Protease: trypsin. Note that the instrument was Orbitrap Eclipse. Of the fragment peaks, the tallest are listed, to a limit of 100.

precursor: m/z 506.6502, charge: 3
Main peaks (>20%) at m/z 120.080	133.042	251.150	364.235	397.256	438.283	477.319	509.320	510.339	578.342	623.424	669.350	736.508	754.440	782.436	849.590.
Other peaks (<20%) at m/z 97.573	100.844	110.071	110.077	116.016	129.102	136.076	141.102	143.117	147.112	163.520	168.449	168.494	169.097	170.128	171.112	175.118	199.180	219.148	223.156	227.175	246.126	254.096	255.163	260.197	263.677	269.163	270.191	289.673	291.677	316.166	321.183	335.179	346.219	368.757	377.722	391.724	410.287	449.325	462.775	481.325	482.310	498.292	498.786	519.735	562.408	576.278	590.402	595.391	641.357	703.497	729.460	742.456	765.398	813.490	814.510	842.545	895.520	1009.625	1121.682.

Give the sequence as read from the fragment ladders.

Precursor m/z 506.6502, charge 3+, neutral mass 1516.929 Da.

y ladder from the C-terminus, baseline water + proton = 19.018:
y1 147.112: +128.094 = K
y2 260.197: +113.085 = L/I
y3 397.256: +137.059 = H
y4 510.339: +113.083 = L/I
y5 623.424: +113.085 = L/I
y6 736.508: +113.084 = L/I
y7 849.590: +113.082 = L/I
y8 1009.625: +160.035 = C(+57.02)
MH+ - last y ion: 508.31 = residues left unassigned

From a start of one proton (1.007), the b ions read from the N-terminal end:
b2 270.191: +269.184 = a gap that could be L/I + R
b4 438.283: +168.092 = a gap that could be A + P
b5 509.320: +71.037 = A
b6 669.350: +160.030 = C(+57.02)
b7 782.436: +113.086 = L/I
b8 895.520: +113.084 = L/I
b10 1121.682: +226.162 = a mass that would fit L/I + L/I
Step from the final b ion to the whole peptide (MH+ - H2O): 378.24 = residues left unassigned

These steps get as far as [269.184][168.092]AC(+57.02)LLLLHLK, leaving the gaps open. Leu and Ile weigh the same, so both are written L.

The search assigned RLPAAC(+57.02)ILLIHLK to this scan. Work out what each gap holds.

- RL: calculated 269.185, observed 269.184
- PA: calculated 168.090, observed 168.092
Calculated mass 1516.928 Da; observed 1516.929 Da.

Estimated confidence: near certain, 99%
Identified fragments: 147.112 y1, 260.197 y2, 397.256 y3, 510.339 y4, 623.424 y5, 736.508 y6, 368.757 y6++, 849.590 y7, 1009.625 y8, 270.191 b2, 438.283 b4, 509.320 b5, 255.163 b5++, 669.350 b6, 335.179 b6++, 782.436 b7, 391.724 b7++, 895.520 b8, 1121.682 b10, 129.102 y1-H2O, 175.118 b3-H2O++, 765.398 b7-NH3, 410.287 a4, 481.325 a5, 641.357 a6, 754.440 a7, 141.102 int. PA-CO, 169.097 int. PA, 199.180 int. IL-CO, 223.156 int. IH-CO, 227.175 int. IL, 251.150 int. IH, 364.235 int. LIH, 477.319 int. LLIH, 110.071 imm(H), 133.042 imm(C(cam))